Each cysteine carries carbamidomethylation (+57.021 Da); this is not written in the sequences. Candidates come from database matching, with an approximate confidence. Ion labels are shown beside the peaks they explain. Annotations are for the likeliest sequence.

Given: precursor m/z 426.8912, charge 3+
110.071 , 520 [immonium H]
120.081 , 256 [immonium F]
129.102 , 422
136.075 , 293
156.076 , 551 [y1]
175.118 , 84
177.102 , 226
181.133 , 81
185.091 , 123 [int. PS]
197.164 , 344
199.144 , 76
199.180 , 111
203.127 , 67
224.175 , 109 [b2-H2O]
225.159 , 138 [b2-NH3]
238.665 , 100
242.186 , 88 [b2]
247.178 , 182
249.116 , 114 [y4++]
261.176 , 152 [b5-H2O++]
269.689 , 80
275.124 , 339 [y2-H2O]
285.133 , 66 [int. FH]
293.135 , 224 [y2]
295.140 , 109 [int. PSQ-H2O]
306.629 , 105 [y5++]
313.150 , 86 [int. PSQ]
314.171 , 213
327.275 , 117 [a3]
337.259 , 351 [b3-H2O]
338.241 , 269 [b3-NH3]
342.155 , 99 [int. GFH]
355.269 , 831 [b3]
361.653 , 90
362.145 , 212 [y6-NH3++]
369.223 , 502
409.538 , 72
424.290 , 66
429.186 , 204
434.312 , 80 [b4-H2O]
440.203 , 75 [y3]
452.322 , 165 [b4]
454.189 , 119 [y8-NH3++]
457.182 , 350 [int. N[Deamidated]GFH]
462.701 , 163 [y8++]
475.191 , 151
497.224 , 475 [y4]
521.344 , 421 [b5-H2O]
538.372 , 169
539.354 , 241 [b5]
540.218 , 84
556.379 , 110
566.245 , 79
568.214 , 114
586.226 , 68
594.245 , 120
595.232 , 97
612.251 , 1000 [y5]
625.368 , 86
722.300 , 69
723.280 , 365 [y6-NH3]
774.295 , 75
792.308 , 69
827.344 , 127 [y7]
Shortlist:
1) KLLPSQN[Deamidated]GFHH: near certain, 99%
PTMs: deamidation on N7
Elemental formula: C58H87N17O16
Theoretical neutral mass: 1277.6517 Da
Intensity explained: 65%
Cleavages seen: 9 of 10
Taxon: Homo sapiens
Precursor neutral mass: 1277.652 Da
Order not shown by the fragments: K1-L2

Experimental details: Taxon: Homo sapiens. The spectra were recorded with HCD fragmentation.